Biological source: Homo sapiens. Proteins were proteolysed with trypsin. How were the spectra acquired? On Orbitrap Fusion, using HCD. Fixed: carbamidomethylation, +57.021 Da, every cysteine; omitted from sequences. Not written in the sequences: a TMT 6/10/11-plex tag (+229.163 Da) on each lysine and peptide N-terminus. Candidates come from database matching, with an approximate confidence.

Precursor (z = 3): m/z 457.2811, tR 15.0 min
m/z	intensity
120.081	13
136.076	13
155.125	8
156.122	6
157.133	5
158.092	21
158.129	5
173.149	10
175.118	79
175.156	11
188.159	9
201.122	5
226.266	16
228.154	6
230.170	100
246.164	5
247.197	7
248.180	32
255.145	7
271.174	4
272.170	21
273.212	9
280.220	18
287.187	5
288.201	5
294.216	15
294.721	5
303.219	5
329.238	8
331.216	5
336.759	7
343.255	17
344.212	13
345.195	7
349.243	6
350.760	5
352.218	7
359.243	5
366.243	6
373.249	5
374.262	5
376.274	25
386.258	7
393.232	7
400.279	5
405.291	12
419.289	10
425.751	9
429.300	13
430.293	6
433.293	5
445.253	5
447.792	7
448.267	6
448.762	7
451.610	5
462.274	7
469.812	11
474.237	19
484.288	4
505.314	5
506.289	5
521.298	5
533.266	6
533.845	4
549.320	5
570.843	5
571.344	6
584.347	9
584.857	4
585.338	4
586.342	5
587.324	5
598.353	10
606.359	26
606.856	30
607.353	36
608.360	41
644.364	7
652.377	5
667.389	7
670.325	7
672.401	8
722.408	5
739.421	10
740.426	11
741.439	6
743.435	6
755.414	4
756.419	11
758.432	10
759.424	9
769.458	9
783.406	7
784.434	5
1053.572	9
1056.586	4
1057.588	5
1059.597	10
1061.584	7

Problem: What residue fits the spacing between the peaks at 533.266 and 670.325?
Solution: Measured gap 137.059 versus residue mass 137.059: a match to histidine (H).

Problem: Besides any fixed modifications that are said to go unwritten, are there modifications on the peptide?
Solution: None to report.

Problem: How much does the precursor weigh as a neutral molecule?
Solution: 1368.821 Da, i.e. (m/z − 1.00728) × 3.

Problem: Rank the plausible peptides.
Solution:
  KLHTQER: 90%
  KIHTQER: 5%
The I/L forms fit the peaks equally well.

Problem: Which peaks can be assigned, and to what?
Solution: 230.17 [cleaved tag], 175.12 [y1], 158.09 [y1-NH3], 294.22 [b1++], 469.81 [b4++], 419.29 [b3++], 598.35 [b6++], 783.41 [y6], 670.33 [y5], 533.27 [y4], 451.61 [parent-NH3+++], 350.76 [b2++], 533.85 [b5++]

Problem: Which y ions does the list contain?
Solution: y1, y4, y5 and y6.

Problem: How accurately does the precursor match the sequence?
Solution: The theoretical m/z is 457.2821, which gives an error of -2.1 ppm.

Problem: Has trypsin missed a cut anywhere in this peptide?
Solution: The missed-cleavage count is 1, with no cut after K1.